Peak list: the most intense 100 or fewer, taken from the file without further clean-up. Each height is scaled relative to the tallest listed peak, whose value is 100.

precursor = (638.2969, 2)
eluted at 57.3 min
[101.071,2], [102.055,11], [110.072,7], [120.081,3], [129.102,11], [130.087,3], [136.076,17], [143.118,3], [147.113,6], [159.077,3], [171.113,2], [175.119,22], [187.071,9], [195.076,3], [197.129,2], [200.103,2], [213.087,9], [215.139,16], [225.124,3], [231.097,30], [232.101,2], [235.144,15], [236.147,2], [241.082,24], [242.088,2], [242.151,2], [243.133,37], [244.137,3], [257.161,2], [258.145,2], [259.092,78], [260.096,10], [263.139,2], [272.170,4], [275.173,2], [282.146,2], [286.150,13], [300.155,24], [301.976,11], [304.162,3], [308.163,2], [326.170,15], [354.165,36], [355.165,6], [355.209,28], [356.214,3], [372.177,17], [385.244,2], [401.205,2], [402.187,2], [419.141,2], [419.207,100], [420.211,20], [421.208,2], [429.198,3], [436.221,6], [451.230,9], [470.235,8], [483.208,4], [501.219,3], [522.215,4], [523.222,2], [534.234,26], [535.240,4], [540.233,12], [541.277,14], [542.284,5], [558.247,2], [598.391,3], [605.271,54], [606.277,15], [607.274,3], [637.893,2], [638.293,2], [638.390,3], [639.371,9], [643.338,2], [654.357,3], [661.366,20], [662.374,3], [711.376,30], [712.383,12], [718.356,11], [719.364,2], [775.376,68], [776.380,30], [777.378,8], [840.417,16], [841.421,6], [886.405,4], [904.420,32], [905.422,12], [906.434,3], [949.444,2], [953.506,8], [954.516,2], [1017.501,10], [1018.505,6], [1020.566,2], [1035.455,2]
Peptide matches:
1) EELEGLADPM(ox)R 99%
Modified residues: oxidation on M10
Elemental formula: C52H86N14O21S
Monoisotopic mass: 1274.5813 Da
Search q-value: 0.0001
Neutral mass: 1274.579 Da
Fragment annotation: y1+ at 175.119 | y3+ at 419.207 | y4+ at 534.234 | y5+ at 605.271 | y6+ at 718.356 | y7+ at 775.376 | y8+ at 904.420 | y9+ at 1017.501 | b2+ at 259.092 | b3+ at 372.177 | b4+ at 501.219 | y3-CH4SO+ at 355.209 | y4-CH4SO+ at 470.235 | y5-CH4SO+ at 541.277 | y6-CH4SO+ at 654.357 | y7-CH4SO+ at 711.376 | y8-CH4SO+ at 840.417 | y8-H2O+ at 886.405 | y9-CH4SO+ at 953.506 | b2-H2O+ at 241.082 | b3-H2O+ at 354.165 | b4-H2O+ at 483.208 | b5-H2O+ at 540.233 | a1+ at 102.055 | a2+ at 231.097 | GL-CO internal at 143.118 | EG-CO internal at 159.077 | GL internal at 171.113 | EG internal at 187.071 | DP internal at 213.087 | EL-CO internal at 215.139 | EL-H2O internal at 225.124 | GLA internal at 242.151 | EL internal at 243.133 | LEG-H2O internal at 282.146 | LEG internal at 300.155 | ELEG internal at 429.198 | a2+ M+1 at 232.101 | b2-H2O+ M+1 at 242.088 | EL internal M+1 at 244.137 | b2+ M+1 at 260.096 | b3-H2O+ M+1 at 355.165 | y3-CH4SO+ M+1 at 356.214 | y3+ M+1 at 420.211 | y4+ M+1 at 535.240 | y5-CH4SO+ M+1 at 542.284 | y5+ M+1 at 606.277 | y7-CH4SO+ M+1 at 712.383 | y6+ M+1 at 719.364 | y7+ M+1 at 776.380 | y7+ M+2 at 777.378 | y8-CH4SO+ M+1 at 841.421 | y8+ M+1 at 905.422 | y9-CH4SO+ M+1 at 954.516 | y9+ M+1 at 1018.505

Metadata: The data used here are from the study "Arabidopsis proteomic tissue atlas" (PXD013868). Sample: Arabidopsis thaliana. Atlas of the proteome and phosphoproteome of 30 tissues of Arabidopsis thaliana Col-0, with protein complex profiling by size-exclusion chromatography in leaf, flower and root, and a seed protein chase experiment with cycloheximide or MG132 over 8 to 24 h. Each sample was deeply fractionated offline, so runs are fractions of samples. Protease used: trypsin. Tandem mass spectra were obtained on Q Exactive HF by means of HCD fragmentation.